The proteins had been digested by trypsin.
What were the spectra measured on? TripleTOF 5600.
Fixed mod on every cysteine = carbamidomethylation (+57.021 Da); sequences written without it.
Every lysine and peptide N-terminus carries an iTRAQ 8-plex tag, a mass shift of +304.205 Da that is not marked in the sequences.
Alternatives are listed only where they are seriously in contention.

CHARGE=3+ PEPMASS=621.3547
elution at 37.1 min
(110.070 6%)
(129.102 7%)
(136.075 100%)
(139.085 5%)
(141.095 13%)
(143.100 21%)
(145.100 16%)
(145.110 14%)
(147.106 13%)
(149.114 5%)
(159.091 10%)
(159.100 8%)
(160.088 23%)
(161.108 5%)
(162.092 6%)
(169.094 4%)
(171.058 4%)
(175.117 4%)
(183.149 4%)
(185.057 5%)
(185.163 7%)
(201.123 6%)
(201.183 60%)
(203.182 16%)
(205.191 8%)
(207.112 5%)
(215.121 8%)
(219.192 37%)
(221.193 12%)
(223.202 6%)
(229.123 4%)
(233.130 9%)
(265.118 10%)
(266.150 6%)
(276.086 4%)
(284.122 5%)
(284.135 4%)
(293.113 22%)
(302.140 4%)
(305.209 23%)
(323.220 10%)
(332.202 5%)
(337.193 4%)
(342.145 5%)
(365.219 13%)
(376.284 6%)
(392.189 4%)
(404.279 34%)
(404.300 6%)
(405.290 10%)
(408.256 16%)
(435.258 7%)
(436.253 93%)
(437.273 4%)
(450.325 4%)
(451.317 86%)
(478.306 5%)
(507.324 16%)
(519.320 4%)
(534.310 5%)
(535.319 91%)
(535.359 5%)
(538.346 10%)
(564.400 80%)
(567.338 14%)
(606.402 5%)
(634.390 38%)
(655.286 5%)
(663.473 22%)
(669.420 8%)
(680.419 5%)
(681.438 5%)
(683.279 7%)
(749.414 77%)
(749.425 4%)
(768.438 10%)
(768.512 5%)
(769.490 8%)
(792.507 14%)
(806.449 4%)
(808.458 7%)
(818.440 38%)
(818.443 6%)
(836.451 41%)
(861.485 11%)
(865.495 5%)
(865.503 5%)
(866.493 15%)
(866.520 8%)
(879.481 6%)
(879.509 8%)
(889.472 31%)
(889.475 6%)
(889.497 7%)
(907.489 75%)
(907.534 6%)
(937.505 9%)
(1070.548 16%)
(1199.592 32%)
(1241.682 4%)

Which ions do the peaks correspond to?
451.317 → y1
564.400 → y2
663.473 → y3
792.507 → y4
436.253 → b1
535.319 → b2
634.390 → b3
749.414 → b4
836.451 → b5
907.489 → b6
1070.548 → b7
1199.592 → b8
818.440 → b5-H2O
889.475 → b6-H2O
408.256 → a1
507.324 → a2
606.402 → a3
808.458 → a5
265.118 → int(YE-CO)
293.113 → int(YE)
136.075 → immonium Y

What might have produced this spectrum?
1. MVVDSAYEVIK	0.99

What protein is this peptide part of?
L-lactate dehydrogenase B chain (Ldhb, P16125), residues 234 to 244.

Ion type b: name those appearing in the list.
b1, b2, b3, b4, b5, b6, b7 and b8.

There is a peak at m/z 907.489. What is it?
m/z 907.489, ion b6, the first 6 residues (MVVDSA), charge 1+.